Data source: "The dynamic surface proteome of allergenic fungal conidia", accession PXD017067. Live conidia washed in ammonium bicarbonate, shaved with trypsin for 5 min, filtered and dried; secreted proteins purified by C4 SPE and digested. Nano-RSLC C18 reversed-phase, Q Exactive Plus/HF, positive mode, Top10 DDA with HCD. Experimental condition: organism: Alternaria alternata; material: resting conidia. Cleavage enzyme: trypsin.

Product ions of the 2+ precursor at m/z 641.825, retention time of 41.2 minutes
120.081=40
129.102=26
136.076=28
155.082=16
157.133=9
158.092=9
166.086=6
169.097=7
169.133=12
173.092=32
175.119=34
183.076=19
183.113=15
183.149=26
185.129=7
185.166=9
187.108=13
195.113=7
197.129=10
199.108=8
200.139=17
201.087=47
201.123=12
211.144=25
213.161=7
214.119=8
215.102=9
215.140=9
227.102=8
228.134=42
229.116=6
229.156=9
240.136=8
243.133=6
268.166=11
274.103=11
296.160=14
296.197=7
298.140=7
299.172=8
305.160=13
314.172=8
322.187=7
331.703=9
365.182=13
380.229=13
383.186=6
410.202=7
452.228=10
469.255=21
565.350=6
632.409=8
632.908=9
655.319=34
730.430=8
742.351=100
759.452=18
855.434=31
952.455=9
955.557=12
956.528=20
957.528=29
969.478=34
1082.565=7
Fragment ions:
175.119 y1
322.187 y2
469.255 y3
655.319 y5
742.351 y6
855.434 y7
969.478 y8
1082.565 y9
201.087 b2
314.172 b3
158.092 y1-NH3
305.160 y2-NH3
452.228 y3-NH3
952.455 y8-NH3
183.076 b2-H2O
296.160 b3-H2O
410.202 b4-H2O
173.092 a2
157.133 internal-AL-CO
183.113 internal-IS-H2O
185.129 internal-AL
200.139 internal-LN-CO
201.123 internal-IS
228.134 internal-LN
274.103 internal-SGE
299.172 internal-ALN
120.081 immonium F
Top hit: EALNISGEFFR
Assignment confidence: 0.99
Mods: none
Elemental formula: C58H87N15O18
Theoretical neutral mass: 1281.6354 Da
Bonds covered: 8 of 10